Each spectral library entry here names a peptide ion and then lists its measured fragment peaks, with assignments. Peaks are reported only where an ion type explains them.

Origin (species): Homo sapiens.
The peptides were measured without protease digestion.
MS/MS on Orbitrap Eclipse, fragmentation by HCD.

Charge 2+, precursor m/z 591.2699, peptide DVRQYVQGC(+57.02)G
133.041 [27%] = imm(C(cam))
136.074 [39%] = imm(Y)
186.086 [9%] = int QG
187.108 [10%] = a2
215.103 [4%] = b2
218.058 [53%] = y2-H2O
228.134 [6%] = int VQ
236.068 [52%] = y2
293.090 [32%] = y3
371.203 [16%] = b3
403.137 [16%] = y4-H2O
404.125 [9%] = y4-NH3
421.150 [17%] = y4
445.223 [13%] = b7++
471.264 [8%] = a4
473.740 [8%] = b8++
482.240 [9%] = b4-NH3
499.269 [20%] = b4
634.331 [13%] = a5
645.301 [7%] = b5-NH3
662.325 [51%] = b5
733.394 [34%] = a6
761.393 [100%] = b6
889.449 [94%] = b7
946.472 [58%] = b8
967.442 [11%] = y8
Confidence: 99%

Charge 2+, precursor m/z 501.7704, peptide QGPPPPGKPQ
127.085 [4%] = int GP-CO
129.065 [2%] = y1-H2O
147.075 [6%] = y1
155.080 [5%] = int GP
158.091 [2%] = a2
167.118 [5%] = int PP-CO
168.075 [18%] = b2-H2O
169.060 [3%] = b2-NH3
186.085 [6%] = b2
186.123 [4%] = int GK
195.112 [10%] = int PP
226.116 [2%] = y2-H2O
227.100 [2%] = y2-NH3
244.128 [45%] = y2
263.652 [3%] = y5++
265.128 [4%] = b3-H2O
266.112 [44%] = b3-NH3
283.136 [11%] = b3
312.178 [26%] = y6++
355.197 [4%] = y3-NH3
360.704 [35%] = y7++
362.183 [3%] = b4-H2O
363.164 [9%] = b4-NH3
372.219 [3%] = y3
380.225 [33%] = int PPGK
409.230 [82%] = y8++
429.245 [4%] = y4
477.279 [15%] = int PPPGK
492.764 [38%] = prec-H2O++
526.295 [36%] = y5
574.328 [9%] = int PPPPGK
606.325 [3%] = y6-NH3
623.345 [100%] = y6
720.397 [60%] = y7
741.395 [6%] = b8-H2O
817.448 [17%] = y8
874.469 [2%] = y9
Confidence: 99%

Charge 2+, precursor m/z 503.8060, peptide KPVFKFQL
120.081 [68%] = imm(F)
209.132 [11%] = b2-NH3
226.156 [16%] = b2
242.151 [15%] = y2-H2O
243.137 [13%] = y2-NH3
307.216 [12%] = b3-H2O
325.229 [11%] = b3
407.234 [11%] = y3
423.244 [10%] = int FKF
429.755 [12%] = b7-NH3++
438.259 [10%] = b7++
439.765 [39%] = y7++
472.296 [46%] = b4
494.812 [33%] = prec-H2O++
495.305 [71%] = prec-NH3++
682.399 [48%] = y5
764.428 [10%] = y6-NH3
781.472 [29%] = y6
878.523 [100%] = y7
Confidence: 99%

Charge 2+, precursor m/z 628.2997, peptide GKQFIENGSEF
120.079 [90%] = imm(F)
166.085 [100%] = y1
186.122 [33%] = b2
199.070 [18%] = int SE-H2O
217.081 [19%] = int SE
276.135 [18%] = int QF
277.118 [75%] = y2-H2O
295.129 [14%] = y2
314.183 [20%] = b3
388.147 [12%] = int ENGS
389.217 [15%] = int QFI
444.219 [11%] = b4-NH3
461.249 [34%] = b4
546.335 [15%] = a5
553.224 [9%] = y5
557.311 [13%] = b5-NH3
574.332 [44%] = b5
682.268 [19%] = y6
703.373 [17%] = b6
795.349 [13%] = y7
817.415 [11%] = b7
874.436 [10%] = b8
943.456 [15%] = b9-H2O
944.445 [19%] = b9-NH3
961.465 [22%] = b9
1072.512 [11%] = b10-H2O
1073.494 [20%] = b10-NH3
1090.512 [41%] = b10
Confidence: 99%

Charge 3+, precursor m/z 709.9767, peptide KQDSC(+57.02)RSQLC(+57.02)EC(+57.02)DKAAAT
120.064 [13%] = y1
191.100 [10%] = y2
239.147 [13%] = b2-H2O
244.128 [12%] = y3-H2O
355.159 [100%] = b3-NH3
372.186 [46%] = b3
623.277 [17%] = b10-H2O++
632.273 [12%] = b10++
696.806 [14%] = b11++
704.307 [22%] = prec-NH3+++
834.335 [36%] = b13++
925.395 [12%] = b15-NH3++
933.890 [11%] = b15++
934.399 [16%] = b15++ M+1
936.392 [13%] = y16++
1000.435 [12%] = y17++
Confidence: 99%

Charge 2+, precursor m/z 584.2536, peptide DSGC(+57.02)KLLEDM
150.057 [95%] = y1
175.070 [45%] = a2
185.054 [12%] = b2-H2O
203.065 [26%] = b2
215.138 [5%] = int LE-CO
217.081 [9%] = int ED-CO
218.059 [5%] = int GC(+57.02)
227.065 [13%] = int ED-H2O
227.174 [6%] = int LL
242.077 [13%] = b3-H2O
243.134 [8%] = int LE
245.076 [15%] = int ED
247.074 [15%] = y2-H2O
265.085 [100%] = y2
289.132 [10%] = int C(+57.02)K
346.154 [6%] = int GC(+57.02)K
358.162 [6%] = int LED
376.117 [11%] = y3-H2O
392.124 [8%] = a4
394.128 [9%] = y3
420.118 [19%] = b4
452.215 [5%] = b8++
459.236 [12%] = int GC(+57.02)KL
484.312 [8%] = int KLLE
500.725 [5%] = b9-H2O++
548.213 [15%] = b5
633.303 [7%] = a6
643.285 [28%] = b6-H2O
661.295 [56%] = b6
746.378 [7%] = a7
748.385 [16%] = y6
756.364 [10%] = b7-H2O
774.377 [54%] = b7
875.427 [5%] = a8
885.407 [12%] = b8-H2O
903.415 [53%] = b8
908.414 [9%] = y7
965.437 [28%] = y8
1000.435 [6%] = b9-H2O
1018.442 [54%] = b9
Confidence: 99%